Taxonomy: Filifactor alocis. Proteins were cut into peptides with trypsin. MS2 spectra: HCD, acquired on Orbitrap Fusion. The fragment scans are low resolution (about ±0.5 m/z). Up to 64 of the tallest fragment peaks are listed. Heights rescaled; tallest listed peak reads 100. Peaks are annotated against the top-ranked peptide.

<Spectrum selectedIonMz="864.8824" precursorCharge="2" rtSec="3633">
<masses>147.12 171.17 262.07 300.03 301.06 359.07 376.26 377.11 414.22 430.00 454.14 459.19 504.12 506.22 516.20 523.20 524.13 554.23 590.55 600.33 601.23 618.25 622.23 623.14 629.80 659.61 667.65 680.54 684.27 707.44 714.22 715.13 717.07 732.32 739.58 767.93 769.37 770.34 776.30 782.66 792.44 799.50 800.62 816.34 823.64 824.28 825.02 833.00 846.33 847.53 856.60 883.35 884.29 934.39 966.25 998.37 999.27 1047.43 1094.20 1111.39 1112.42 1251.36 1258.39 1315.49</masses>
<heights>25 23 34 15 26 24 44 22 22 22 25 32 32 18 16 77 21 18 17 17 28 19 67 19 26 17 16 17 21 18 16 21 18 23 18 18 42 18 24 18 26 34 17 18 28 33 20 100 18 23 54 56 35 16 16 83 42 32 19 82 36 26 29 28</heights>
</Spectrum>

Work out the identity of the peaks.
998.37 (y8), 1111.39 (y9), 523.20 (y4), 622.23 (y5), 883.35 (y7), 376.26 (y3), 999.27 (y8+i), 769.37 (y6), 1112.42 (y9+i), 884.29 (y7+i), 262.07 (y2), 1258.39 (y10), 1315.49 (y11), 601.23 (b6-NH3), 629.80 (y10^2), 147.12 (y1), 454.14 (b5-NH3), 359.07 (y3-NH3), 171.17 (b2), 414.22 (b4), 524.13 (y4+i), 618.25 (b6), 623.14 (y5+i), 770.34 (y6+i), 506.22 (y4-NH3), 846.33 (b8), 714.22 (b7-NH3), 300.03 (b3)

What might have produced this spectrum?
IGENGM(+15.99)LDNFVM(+15.99)NDK - confident

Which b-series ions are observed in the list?
b2, b3, b4, b6 and b8.